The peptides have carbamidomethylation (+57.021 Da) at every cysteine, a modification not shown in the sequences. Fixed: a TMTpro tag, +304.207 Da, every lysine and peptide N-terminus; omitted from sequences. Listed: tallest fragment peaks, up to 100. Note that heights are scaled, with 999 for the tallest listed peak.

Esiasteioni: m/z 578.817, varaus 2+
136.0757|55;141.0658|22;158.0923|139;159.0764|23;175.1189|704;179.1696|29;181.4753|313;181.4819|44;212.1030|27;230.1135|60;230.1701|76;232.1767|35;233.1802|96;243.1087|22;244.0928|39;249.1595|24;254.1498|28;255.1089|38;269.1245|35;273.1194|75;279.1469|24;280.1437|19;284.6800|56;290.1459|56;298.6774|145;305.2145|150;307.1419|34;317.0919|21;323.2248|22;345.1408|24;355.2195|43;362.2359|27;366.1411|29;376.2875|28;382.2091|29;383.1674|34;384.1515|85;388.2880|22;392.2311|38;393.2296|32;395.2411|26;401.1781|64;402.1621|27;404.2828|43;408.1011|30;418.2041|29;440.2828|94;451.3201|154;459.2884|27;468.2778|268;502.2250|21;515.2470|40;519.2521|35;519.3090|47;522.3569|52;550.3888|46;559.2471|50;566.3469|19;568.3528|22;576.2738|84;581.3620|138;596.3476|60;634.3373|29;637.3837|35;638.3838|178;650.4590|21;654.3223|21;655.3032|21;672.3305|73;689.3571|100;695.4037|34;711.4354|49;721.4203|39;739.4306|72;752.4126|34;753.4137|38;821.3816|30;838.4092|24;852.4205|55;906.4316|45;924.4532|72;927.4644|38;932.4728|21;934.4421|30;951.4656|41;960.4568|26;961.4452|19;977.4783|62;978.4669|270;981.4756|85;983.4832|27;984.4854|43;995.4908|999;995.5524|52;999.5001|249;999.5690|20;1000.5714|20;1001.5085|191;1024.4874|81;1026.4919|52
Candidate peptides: {"YLGTQDR": "99%"}
Bonds covered: 6 of 6
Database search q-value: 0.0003
Source protein: Zinc finger CCCH-type antiviral protein 1 (Zc3hav1, Q3UPF5)
Residues: 296-302
Protein's organism: Mus musculus
Precursor neutral mass: 1155.619 Da
Ion assignments:
  136.0757 immonium Y
  158.0923 y1-NH3
  175.1189 y1
  273.1194 y2-NH3
  290.1459 y2
  305.2145 tag ion
  345.1408 TQD internal
  401.1781 y3-NH3
  402.1621 GTQD internal
  418.2041 y3
  440.2828 a1
  468.2778 b1
  502.2250 y4-NH3
  519.2521 y4
  559.2471 y5-NH3
  576.2738 y5
  581.3620 b2
  638.3838 b3
  672.3305 y6-NH3
  689.3571 y6
  711.4354 a4
  721.4203 b4-H2O
  739.4306 b4

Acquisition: The study covers Homo sapiens and Mus musculus. The sample: run type: fraction series; material: hippocampus; tmt channels: wild type and Crbn knockout mice (4 each); fraction: 4. Proteolysis: trypsin. Instrument = Orbitrap Eclipse; fragmentation = HCD.